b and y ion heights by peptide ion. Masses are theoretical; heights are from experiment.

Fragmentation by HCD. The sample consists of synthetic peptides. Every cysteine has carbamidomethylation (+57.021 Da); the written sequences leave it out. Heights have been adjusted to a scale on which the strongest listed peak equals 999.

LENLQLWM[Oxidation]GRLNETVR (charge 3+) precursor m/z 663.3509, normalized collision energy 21
#1 (243.134 397) [b2]
#2 (357.177 218) [b3]
#3 (470.261 117) [b4]
#4 (472.767 78) [y8²⁺]
#5 (546.285 114) [y9²⁺]
#6 (598.320 73) [b5]
#7 (618.321 27) [y5]
#8 (629.324 47) [b10²⁺]
#9 (639.325 496) [y10²⁺]
#10 (685.866 19) [b11²⁺]
#11 (695.867 505) [y11²⁺]
#12 (711.404 61) [b6]
#13 (759.896 664) [y12²⁺]
#14 (816.438 259) [y13²⁺]
#15 (873.459 999) [y14²⁺]
#16 (937.981 139) [y15²⁺]
#17 (1044.518 15) [b8]

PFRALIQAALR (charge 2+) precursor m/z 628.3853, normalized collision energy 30
#1 (175.119 999) [y1]
#2 (245.128 74) [b2]
#3 (288.203 100) [y2]
#4 (401.230 225) [b3]
#5 (430.277 82) [y4]
#6 (449.269 209) [b8²⁺]
#7 (484.787 285) [b9²⁺]
#8 (506.325 234) [y9²⁺]
#9 (558.336 118) [y5]
#10 (585.351 186) [b5]
#11 (671.420 229) [y6]
#12 (698.435 135) [b6]
#13 (784.504 151) [y7]
#14 (855.541 525) [y8]
#15 (897.531 151) [b8]
#16 (968.568 240) [b9]
#17 (1081.652 420) [b10]

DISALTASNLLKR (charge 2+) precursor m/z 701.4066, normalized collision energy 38
#1 (175.119 595) [y1]
#2 (229.118 533) [b2]
#3 (303.214 115) [y2]
#4 (316.150 197) [b3]
#5 (387.187 157) [b4]
#6 (416.298 75) [y3]
#7 (451.775 64) [y8²⁺]
#8 (508.317 58) [y9²⁺]
#9 (529.382 32) [y4]
#10 (587.351 33) [y11²⁺]
#11 (601.319 38) [b6]
#12 (643.425 64) [y5]
#13 (730.457 320) [y6]
#14 (801.494 474) [y7]
#15 (902.542 999) [y8]
#16 (1015.626 388) [y9]
#17 (1086.663 180) [y10]
#18 (1173.695 294) [y11]

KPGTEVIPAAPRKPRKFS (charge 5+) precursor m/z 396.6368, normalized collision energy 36
#1 (106.050 70) [y1]
#2 (226.155 56) [b2]
#3 (253.118 7) [y2]
#4 (257.137 12) [b5²⁺]
#5 (283.176 19) [b3]
#6 (306.671 5) [b6²⁺]
#7 (317.687 6) [y5²⁺]
#8 (339.210 8) [y8³⁺]
#9 (381.213 16) [y3]
#10 (384.224 48) [b4]
#11 (386.568 17) [y10³⁺]
#12 (418.919 922) [y11³⁺]
#13 (459.785 7) [y7²⁺]
#14 (508.312 110) [y8²⁺]
#15 (513.267 178) [b5]
#16 (537.314 11) [y4]
#17 (543.830 347) [y9²⁺]
#18 (566.333 30) [y15³⁺]
#19 (579.349 999) [y10²⁺]
#20 (585.341 29) [y16³⁺]
#21 (612.335 367) [b6]
#22 (627.875 256) [y11²⁺]
#23 (634.367 29) [y5]
#24 (725.419 13) [b7]
#25 (762.462 20) [y6]

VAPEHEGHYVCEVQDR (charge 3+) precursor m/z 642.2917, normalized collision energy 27
#1 (171.113 225) [b2]
#2 (175.119 70) [y1]
#3 (290.146 14) [y2]
#4 (403.677 31) [y6²⁺]
#5 (418.204 44) [y3]
#6 (429.199 57) [b8²⁺]
#7 (453.211 20) [y7²⁺]
#8 (510.730 106) [b9²⁺]
#9 (517.273 69) [y4]
#10 (534.743 41) [y8²⁺]
#11 (560.265 59) [b10²⁺]
#12 (603.272 26) [y9²⁺]
#13 (631.783 49) [y10²⁺]
#14 (640.280 17) [b11²⁺]
#15 (646.315 91) [y5]
#16 (663.310 12) [b6]
#17 (696.304 68) [y11²⁺]
#18 (704.801 25) [b12²⁺]
#19 (754.335 11) [b13²⁺]
#20 (764.833 295) [y12²⁺]
#21 (806.346 336) [y6]
#22 (818.365 7) [b14²⁺]
#23 (829.355 96) [y13²⁺]
#24 (857.390 40) [b8]
#25 (877.881 999) [y14²⁺]
#26 (905.415 140) [y7]
#27 (913.400 80) [y15²⁺]
#28 (1020.453 15) [b9]
#29 (1068.478 48) [y8]
#30 (1119.522 7) [b10]
#31 (1262.558 22) [y10]

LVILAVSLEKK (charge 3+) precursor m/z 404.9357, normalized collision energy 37
#1 (147.113 553) [y1]
#2 (213.160 999) [b2]
#3 (275.208 954) [y2]
#4 (326.244 379) [b3]
#5 (404.250 445) [y3]
#6 (517.334 291) [y4]
#7 (604.366 761) [y5]
#8 (703.435 426) [y6]
#9 (774.472 899) [y7]
#10 (887.556 398) [y8]

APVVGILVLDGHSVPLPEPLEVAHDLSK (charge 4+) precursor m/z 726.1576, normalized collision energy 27
#1 (147.113 42) [y1]
#2 (169.097 482) [b2]
#3 (234.145 43) [y2]
#4 (268.166 531) [b3]
#5 (335.680 15) [y6²⁺]
#6 (347.229 52) [y3]
#7 (367.234 339) [b4]
#8 (385.214 32) [y7²⁺]
#9 (424.255 96) [b5]
#10 (449.735 31) [y8²⁺]
#11 (462.256 52) [y4]
#12 (506.277 16) [y9²⁺]
#13 (515.615 18) [y14³⁺]
#14 (537.340 124) [b6]
#15 (554.803 999) [y10²⁺]
#16 (586.345 38) [b12²⁺]
#17 (599.315 104) [y5]
#18 (623.335 33) [y17³⁺]
#19 (629.861 97) [b13²⁺]
#20 (642.342 101) [y18³⁺]
#21 (667.851 839) [y12²⁺]
#22 (670.352 227) [y6]
#23 (679.396 135) [b14²⁺]
#24 (680.685 55) [y19³⁺]
#25 (718.379 53) [y20³⁺]
#26 (724.393 16) [y13²⁺]
#27 (727.922 50) [b15²⁺]
#28 (749.492 59) [b8]
#29 (751.402 123) [y21³⁺]
#30 (769.420 153) [y7]
#31 (772.920 443) [y14²⁺]
#32 (784.464 117) [b16²⁺]
#33 (789.097 233) [y22³⁺]
#34 (822.454 79) [y15²⁺]
#35 (826.792 101) [y23³⁺]
#36 (845.799 734) [y24³⁺]
#37 (852.467 10) [b25³⁺]
#38 (865.970 54) [y16²⁺]
#39 (878.822 504) [y25³⁺]
#40 (897.512 125) [b18²⁺]
#41 (898.463 205) [y8]
#42 (911.844 212) [y26³⁺]
#43 (944.195 16) [y27³⁺]
#44 (963.010 41) [y18²⁺]
#45 (977.603 38) [b10]
#46 (1011.547 65) [y9]
#47 (1020.523 43) [y19²⁺]
#48 (1067.101 18) [b21²⁺]
#49 (1077.066 71) [y20²⁺]
#50 (1108.600 376) [y10]
#51 (1126.600 64) [y21²⁺]
#52 (1152.154 8) [b23²⁺]
#53 (1171.683 13) [b12]
#54 (1183.142 67) [y22²⁺]
#55 (1237.642 44) [y11]
#56 (1258.715 25) [b13]
#57 (1268.194 31) [y24²⁺]
#58 (1317.729 18) [y25²⁺]
#59 (1334.695 163) [y12]
#60 (1357.784 98) [b14]
#61 (1544.832 26) [y14]
#62 (1567.921 23) [b16]

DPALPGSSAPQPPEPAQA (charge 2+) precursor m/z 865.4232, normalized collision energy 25
#1 (218.114 81) [y2]
#2 (284.124 201) [b3]
#3 (386.203 446) [y4]
#4 (397.208 164) [b4]
#5 (709.352 999) [y7]
#6 (796.384 180) [b9]
#7 (934.463 165) [y9]
#8 (1005.500 42) [y10]
#9 (1021.495 492) [b11]
#10 (1333.638 172) [y14]
#11 (1344.643 231) [b14]

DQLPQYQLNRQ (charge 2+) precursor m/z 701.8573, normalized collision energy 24
#1 (147.076 34) [y1]
#2 (244.093 805) [b2]
#3 (303.178 42) [y2]
#4 (357.177 285) [b3]
#5 (417.220 77) [y3]
#6 (475.246 5) [y7²⁺]
#7 (523.773 999) [y8²⁺]
#8 (530.305 81) [y4]
#9 (580.315 260) [y9²⁺]
#10 (582.288 11) [b5]
#11 (628.823 25) [b10²⁺]
#12 (658.363 94) [y5]
#13 (745.352 36) [b6]
#14 (821.426 101) [y6]
#15 (873.410 17) [b7]
#16 (949.485 34) [y7]
#17 (986.494 18) [b8]
#18 (1046.538 880) [y8]
#19 (1100.537 7) [b9]
#20 (1159.622 61) [y9]
#21 (1256.638 12) [b10]